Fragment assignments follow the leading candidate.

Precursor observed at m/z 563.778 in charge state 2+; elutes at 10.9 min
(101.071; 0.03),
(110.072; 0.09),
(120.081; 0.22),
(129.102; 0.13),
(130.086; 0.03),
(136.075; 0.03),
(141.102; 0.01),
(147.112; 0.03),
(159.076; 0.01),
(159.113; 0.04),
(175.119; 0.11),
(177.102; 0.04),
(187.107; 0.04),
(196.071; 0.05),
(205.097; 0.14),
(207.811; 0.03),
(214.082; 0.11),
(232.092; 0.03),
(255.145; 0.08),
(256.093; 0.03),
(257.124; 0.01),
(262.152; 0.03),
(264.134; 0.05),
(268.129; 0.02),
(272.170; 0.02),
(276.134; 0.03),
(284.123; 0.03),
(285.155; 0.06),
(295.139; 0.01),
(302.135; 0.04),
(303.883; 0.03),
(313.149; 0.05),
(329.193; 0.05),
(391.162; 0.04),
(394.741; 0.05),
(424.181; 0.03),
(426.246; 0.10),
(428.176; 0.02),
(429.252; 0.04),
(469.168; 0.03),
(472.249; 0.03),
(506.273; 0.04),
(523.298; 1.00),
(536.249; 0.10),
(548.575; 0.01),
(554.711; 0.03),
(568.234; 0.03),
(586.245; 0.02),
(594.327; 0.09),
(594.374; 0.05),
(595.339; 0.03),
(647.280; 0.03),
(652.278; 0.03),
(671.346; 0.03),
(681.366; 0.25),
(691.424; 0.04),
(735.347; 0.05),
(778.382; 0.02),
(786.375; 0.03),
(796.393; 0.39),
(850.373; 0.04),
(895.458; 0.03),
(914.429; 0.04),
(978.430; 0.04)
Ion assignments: 175.12 is y1 +R, 329.19 is y3 +PG, 426.25 is y4 +P, 523.30 is y5 +P, 681.37 is y7 +SA, 796.39 is y8 +D, 895.46 is y9 +V, 232.09 is b3 +GSS, 506.27 is y5-NH3, 778.38 is y8-H2O, 214.08 is b3-H2O, 313.15 is b4-H2O, 428.18 is b5-H2O, 586.25 is b7-H2O, 159.08 is internal SA, 159.11 is internal SV-CO, 187.11 is internal SV, 284.12 is internal SVD-H2O, 302.14 is internal SVD
Peptide: GSSVDSAPPPGR (prob. 0.98)
Intensity explained: 53%
Bonds covered: 7 of 11
Protein: NLR family member X1 (NLRX1, Q86UT6)
Organism: Homo sapiens
Neutral mass: 1125.541 Da
Cleavage: one end was not made by the enzyme
Stretches of unproven order: G1-S3, S6-A7, P10-G11

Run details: The origin of the sample is Homo sapiens. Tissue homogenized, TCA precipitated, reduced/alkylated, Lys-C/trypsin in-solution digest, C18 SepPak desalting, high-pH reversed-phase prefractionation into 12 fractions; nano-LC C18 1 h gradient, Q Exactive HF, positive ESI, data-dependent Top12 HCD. Experimental condition: material: right atrium biopsy; clinical group: mitral valve regurgitation; fraction: 6. Cleavage enzyme: trypsin. The spectra were recorded with HCD fragmentation.